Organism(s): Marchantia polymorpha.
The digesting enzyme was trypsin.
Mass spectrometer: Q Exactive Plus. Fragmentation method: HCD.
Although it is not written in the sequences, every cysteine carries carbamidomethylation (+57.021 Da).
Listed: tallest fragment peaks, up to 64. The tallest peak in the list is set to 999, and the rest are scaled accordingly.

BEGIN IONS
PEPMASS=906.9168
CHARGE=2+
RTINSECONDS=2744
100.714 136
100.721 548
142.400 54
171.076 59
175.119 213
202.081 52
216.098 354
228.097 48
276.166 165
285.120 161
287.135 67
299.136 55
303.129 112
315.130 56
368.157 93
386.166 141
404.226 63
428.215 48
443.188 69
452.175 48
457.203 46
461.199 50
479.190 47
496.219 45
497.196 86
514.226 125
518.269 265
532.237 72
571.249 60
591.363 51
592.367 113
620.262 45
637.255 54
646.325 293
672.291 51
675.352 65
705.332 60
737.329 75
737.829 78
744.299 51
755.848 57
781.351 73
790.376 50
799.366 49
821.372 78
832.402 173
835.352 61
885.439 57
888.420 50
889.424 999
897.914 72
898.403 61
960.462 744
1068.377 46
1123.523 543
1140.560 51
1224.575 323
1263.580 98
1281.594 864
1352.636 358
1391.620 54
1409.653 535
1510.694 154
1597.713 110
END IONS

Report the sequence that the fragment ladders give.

The precursor at m/z 906.9168 with charge 2+ has a neutral mass of 1811.819 Da.

y ladder, starting at 19.018 for water plus a proton, read from the C-terminus:
y1 175.119: +156.101 = R
y2 276.166: +101.047 = T
y3 404.226: +128.060 = Q
y4 518.269: +114.043 = N
y5 646.325: +128.056 = Q
y6 832.402: +186.077 = W
y7 889.424: +57.022 = G
y8 960.462: +71.038 = A
y9 1123.523: +163.061 = Y
y10 1224.575: +101.052 = T
y11 1281.594: +57.019 = G
y12 1352.636: +71.042 = A
y13 1409.653: +57.017 = G
y14 1510.694: +101.041 = T
y15 1597.713: +87.019 = S
What is left from the last y ion to MH+: 215.11 = a gap that could be K + S

b ions read from the N-terminal end; the starting point is a proton (1.007):
b2 216.098: +215.091 = a gap that could be N + T, or Q + S
b3 303.129: +87.031 = S
b5 461.199: +158.070 = a gap that could be A + S, or G + T
b6 532.237: +71.038 = A

These steps get as far as [gap 215.091]STGAGTYAGWQNQTR, leaving the gaps open.

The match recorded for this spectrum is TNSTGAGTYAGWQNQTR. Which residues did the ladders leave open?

- TN: calculated 215.091, observed 215.091
The whole peptide comes to 1811.819 Da, against 1811.819 measured.

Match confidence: near certain
Fragment annotation: 175.119 y1 +R, 276.166 y2 +T, 404.226 y3 +Q, 518.269 y4 +N, 646.325 y5 +Q, 832.402 y6 +W, 889.424 y7 +G, 960.462 y8 +A, 1123.523 y9 +Y, 1224.575 y10 +T, 1281.594 y11 +G, 1352.636 y12 +A, 1409.653 y13 +G, 705.332 y13++, 1510.694 y14 +T, 755.848 y14++, 1597.713 y15 +S, 799.366 y15++, 216.098 b2 +TN, 303.129 b3 +S, 461.199 b5 +TG, 532.237 b6 +A, 1263.580 y11-H2O, 790.376 y15-H2O++, 285.120 b3-H2O, 386.166 b4-H2O, 443.188 b5-H2O, 514.226 b6-H2O, 571.249 b7-H2O, 672.291 b8-H2O, 835.352 b9-H2O, 897.914 prec-H2O++, 898.403 prec-NH3++, 202.081 int NS, 287.135 int TGAG